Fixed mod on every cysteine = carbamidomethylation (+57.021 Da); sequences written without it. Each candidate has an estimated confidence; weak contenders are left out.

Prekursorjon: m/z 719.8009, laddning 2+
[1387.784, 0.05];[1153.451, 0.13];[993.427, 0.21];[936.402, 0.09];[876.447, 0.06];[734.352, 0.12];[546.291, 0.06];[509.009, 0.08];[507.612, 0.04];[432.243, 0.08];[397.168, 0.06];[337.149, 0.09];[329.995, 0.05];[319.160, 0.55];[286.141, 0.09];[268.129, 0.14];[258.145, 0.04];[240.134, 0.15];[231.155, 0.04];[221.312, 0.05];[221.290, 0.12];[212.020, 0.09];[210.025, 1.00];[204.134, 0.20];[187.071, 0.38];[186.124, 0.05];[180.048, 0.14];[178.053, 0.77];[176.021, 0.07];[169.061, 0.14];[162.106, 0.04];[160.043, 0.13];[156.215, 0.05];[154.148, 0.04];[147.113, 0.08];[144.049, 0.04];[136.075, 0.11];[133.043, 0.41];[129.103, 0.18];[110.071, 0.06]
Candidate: EGVCGSDGMNIN(deam)GK - secure
PTMs: deamidation on N12; Molecular formula: C55H91N17O24S2; Bonds covered: 10 of 13; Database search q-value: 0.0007; Order not shown by the fragments: E1-G2, S6-D7, G8-M9
Marked peaks: 147.113 -> y_1 | 204.134 -> y_2 | 319.160 -> y_3 | 432.243 -> y_4 | 546.291 -> y_5 | 734.352 -> y_7 | 936.402 -> y_9 | 993.427 -> y_10 | 1153.451 -> y_11 | 187.071 -> b_2 | 286.141 -> b_3 | 129.103 -> y_1-H2O | 186.124 -> y_2-H2O | 169.061 -> b_2-H2O | 268.129 -> b_3-H2O | 258.145 -> a_3 | 133.043 -> immonium C(cam)

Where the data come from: Digested with trypsin. Which instrument? Orbitrap Fusion. Where isotope peaks gave a fragment's charge, it was converted to its singly charged m/z.